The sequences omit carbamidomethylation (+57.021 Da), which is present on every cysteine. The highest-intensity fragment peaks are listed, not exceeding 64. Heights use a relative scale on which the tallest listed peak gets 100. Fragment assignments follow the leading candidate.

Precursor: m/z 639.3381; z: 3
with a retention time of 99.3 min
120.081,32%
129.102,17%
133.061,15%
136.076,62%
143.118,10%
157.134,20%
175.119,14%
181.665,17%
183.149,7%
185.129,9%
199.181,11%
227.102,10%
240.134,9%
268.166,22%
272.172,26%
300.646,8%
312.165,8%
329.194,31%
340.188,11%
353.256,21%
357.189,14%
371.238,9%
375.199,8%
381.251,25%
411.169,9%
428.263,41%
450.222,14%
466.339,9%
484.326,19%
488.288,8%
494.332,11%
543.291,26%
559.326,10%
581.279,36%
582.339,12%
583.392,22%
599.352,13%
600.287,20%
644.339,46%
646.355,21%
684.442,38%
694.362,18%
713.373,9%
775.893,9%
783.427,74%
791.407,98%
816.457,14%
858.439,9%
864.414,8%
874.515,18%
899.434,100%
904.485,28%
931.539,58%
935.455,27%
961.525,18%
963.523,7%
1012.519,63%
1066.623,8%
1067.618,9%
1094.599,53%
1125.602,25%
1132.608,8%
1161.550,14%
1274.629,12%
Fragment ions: 175.12 [y1] | 329.19 [y3] | 428.26 [y4] | 543.29 [y5] | 644.34 [y6] | 791.41 [y7] | 904.49 [y8] | 1132.61 [y10] | 600.29 [b5] | 300.65 [b5^2] | 713.37 [b6] | 357.19 [b6^2] | 899.43 [b8] | 450.22 [b8^2] | 1012.52 [b9] | 1125.60 [b10] | 312.17 [y3-17] | 157.13 [LA-28 internal] | 185.13 [LA internal] | 120.08 [immonium F]
Match: RTNNNLADLIFTDVPGR
P(correct): 0.99
Molecular formula: C82H134N26O27; Bonds covered: 11 of 16; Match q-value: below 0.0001; Protein: CRP-like cAMP-activated global transcriptional regulator (crp, P9WMH3); Residues: 133-149; Species: Mycobacterium tuberculosis; Neutral mass: 1914.992 Da
Likely interfering peptide: AESIQHTWFGLSALAER [z=3] - 375.20 [y3] | 646.36 [y6] | 816.46 [y8] | 963.52 [y9]

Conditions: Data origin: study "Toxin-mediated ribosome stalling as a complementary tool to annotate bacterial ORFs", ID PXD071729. The sample is from Mycobacterium tuberculosis H37Rv. Proteolysis was carried out with trypsin. Mass spectrometer: Orbitrap Eclipse.